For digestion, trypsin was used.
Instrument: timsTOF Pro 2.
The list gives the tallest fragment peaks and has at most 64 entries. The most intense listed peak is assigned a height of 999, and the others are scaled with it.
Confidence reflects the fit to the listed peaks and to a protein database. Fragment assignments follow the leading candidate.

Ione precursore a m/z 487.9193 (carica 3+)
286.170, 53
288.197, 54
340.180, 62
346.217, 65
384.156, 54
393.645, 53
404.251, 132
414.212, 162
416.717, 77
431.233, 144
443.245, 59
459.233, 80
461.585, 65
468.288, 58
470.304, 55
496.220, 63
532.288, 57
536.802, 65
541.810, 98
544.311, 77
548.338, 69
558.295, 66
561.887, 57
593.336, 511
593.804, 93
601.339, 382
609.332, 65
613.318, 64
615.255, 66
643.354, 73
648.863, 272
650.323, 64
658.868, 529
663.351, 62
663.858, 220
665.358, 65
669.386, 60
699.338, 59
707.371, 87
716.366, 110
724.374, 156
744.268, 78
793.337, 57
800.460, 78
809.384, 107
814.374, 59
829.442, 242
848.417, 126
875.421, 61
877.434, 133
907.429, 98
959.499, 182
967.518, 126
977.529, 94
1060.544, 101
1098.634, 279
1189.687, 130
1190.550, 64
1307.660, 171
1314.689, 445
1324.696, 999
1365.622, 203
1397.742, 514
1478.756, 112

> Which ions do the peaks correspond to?
| m/z | ion |
|---|---|
| 414.212 | y3-NH3 |
| 431.233 | y3 |
| 470.304 | int(SLRL) |
| 544.311 | y4 |
| 593.336 | y10(2+) |
| 601.339 | y5 |
| 699.338 | y6-NH3 |
| 716.366 | y6 |
| 829.442 | y7 |
| 967.518 | b9-CH4SO |
| 1098.634 | y9 |
| 1314.689 | y11 |

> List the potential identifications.
M(ox)ESLRLDGLQQR
ID confidence: secure, 99%

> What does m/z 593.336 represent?
It is y10(2+) at m/z 593.336: the last 10 residues (SLRLDGLQQR), charge 2+.

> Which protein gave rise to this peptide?
Protein Niban 2 (NIBAN2, Q96TA1), residues 409 to 420.

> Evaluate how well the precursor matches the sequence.
A theoretical m/z of 487.9208 puts the error at -3.1 ppm.